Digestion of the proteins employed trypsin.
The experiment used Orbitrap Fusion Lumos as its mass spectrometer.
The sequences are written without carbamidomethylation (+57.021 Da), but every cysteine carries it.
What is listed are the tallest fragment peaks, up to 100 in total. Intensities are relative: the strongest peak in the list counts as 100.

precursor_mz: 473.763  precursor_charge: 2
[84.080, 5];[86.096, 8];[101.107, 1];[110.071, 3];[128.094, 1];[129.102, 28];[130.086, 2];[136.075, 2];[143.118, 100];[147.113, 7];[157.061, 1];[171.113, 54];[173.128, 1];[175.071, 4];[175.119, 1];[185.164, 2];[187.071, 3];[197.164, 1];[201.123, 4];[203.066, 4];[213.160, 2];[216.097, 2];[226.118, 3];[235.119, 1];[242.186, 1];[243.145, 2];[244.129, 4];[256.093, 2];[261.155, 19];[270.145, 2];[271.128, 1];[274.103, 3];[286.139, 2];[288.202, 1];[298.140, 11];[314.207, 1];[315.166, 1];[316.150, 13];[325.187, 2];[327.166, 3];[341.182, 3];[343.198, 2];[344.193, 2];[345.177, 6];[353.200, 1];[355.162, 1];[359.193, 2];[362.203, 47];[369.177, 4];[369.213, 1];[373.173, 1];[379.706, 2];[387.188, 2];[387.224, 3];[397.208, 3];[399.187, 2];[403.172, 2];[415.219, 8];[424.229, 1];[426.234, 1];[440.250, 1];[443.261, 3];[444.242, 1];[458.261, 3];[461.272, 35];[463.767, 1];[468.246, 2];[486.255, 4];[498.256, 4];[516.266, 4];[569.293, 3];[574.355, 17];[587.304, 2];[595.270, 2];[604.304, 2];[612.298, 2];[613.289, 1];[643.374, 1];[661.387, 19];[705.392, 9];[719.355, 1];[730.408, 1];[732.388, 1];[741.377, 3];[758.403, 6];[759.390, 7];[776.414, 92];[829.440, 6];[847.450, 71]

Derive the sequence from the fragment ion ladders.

The precursor's neutral mass is 945.511 Da, given m/z 473.763 and charge 2+.

The y ions, taken from the C-terminus, build up from water plus a proton (19.018):
y1 147.113: +128.095 = K
y2 261.155: +114.042 = N
y3 362.203: +101.048 = T
y4 461.272: +99.069 = V
y5 574.355: +113.083 = L/I
y6 661.387: +87.032 = S
y7 776.414: +115.027 = a mass that would fit D
y8 847.450: +71.036 = A
Between the last y ion and the whole peptide (MH+): 99.07 = V

b ladder, read from the N-terminal end, beginning with a proton (1.007):
b2 171.113: +170.106 = possibly A + V, or G + L/I (order not shown)
b3 286.139: +115.026 = a mass that would fit D
b4 373.173: +87.034 = S
b5 486.255: +113.082 = L/I

That gives VA(115.026 Da)SLVTNK; these steps do not settle the rest. Mass does not tell L from I, so L stands for either.

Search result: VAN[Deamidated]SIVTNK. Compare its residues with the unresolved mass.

115.026 Da is N[Deamidated], whose residues add up to 115.027.
The whole peptide comes to 945.513 Da, against 945.511 measured.

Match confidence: 99%
Marked peaks: [(147.113, "y1"), (261.155, "y2"), (362.203, "y3"), (461.272, "y4"), (574.355, "y5"), (661.387, "y6"), (776.414, "y7"), (847.450, "y8"), (424.229, "y8^2"), (171.113, "b2"), (286.139, "b3"), (373.173, "b4"), (486.255, "b5"), (129.102, "y1-18"), (130.086, "y1-17"), (243.145, "y2-18"), (244.129, "y2-17"), (344.193, "y3-18"), (345.177, "y3-17"), (443.261, "y4-18"), (444.242, "y4-17"), (643.374, "y6-18"), (758.403, "y7-18"), (759.390, "y7-17"), (379.706, "y7-18^2"), (829.440, "y8-18"), (355.162, "b4-18"), (468.246, "b5-18"), (143.118, "a2"), (458.261, "a5"), (173.128, "SI-28 internal"), (175.071, "N[Deamidated]S-28 internal"), (185.164, "IV-28 internal"), (187.071, "AN[Deamidated] internal"), (201.123, "SI internal"), (203.066, "N[Deamidated]S internal"), (213.160, "IV internal"), (216.097, "TN internal"), (256.093, "AN[Deamidated]S-18 internal"), (274.103, "AN[Deamidated]S internal"), (298.140, "N[Deamidated]SI-18 internal"), (314.207, "IVT internal"), (315.166, "VTN internal"), (316.150, "N[Deamidated]SI internal"), (387.188, "AN[Deamidated]SI internal"), (415.219, "N[Deamidated]SIV internal"), (84.080, "immonium K-17"), (86.096, "immonium L/I"), (101.107, "immonium K")]